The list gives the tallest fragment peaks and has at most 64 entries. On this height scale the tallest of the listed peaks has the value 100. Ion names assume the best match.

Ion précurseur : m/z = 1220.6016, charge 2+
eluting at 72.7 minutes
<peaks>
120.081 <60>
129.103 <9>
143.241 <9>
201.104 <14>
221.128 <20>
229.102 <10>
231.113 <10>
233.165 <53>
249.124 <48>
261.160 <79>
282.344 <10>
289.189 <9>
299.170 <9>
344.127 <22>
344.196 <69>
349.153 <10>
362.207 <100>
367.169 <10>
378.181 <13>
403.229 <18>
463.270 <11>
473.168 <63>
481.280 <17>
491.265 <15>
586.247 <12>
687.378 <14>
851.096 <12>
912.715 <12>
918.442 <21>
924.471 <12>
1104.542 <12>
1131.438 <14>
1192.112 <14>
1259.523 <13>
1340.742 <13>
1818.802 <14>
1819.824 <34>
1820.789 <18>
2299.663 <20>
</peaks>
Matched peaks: 289.189 y3 +AAK; 403.229 y4 +N; 687.378 y7 +GNI; 918.442 y9 +C(cam)A; 1104.542 y11 +SV; 261.160 b2 +LF; 362.207 b3 +T; 129.103 y1-H2O; 344.196 b3-H2O; 491.265 b4-H2O; 233.165 a2; 201.104 int(PM-CO); 221.128 int(FT-CO); 229.102 int(PM); 231.113 int(FT-H2O); 249.124 int(FT); 299.170 int(INA); 344.127 int(PMD); 473.168 int(PMDE); 120.081 imm F
Top hit: LFTFLPMDEIESVC(cam)AGNINAAK
Confidence: 90%
Calculated monoisotopic mass: 2439.1814 Da | Share of listed intensity explained: 71% | Backbone bonds with an ion: 7 of 21 | Residues the ladder does not order: L1-F2, F4-E11, S12-V13, C14-A15, G16-I18, A20-K22

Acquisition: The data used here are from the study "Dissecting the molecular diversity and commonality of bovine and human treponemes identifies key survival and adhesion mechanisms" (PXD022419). The sample: organism: Treponema pedis; material: cell pellet. The protease here was trypsin. Spectra from Q Exactive.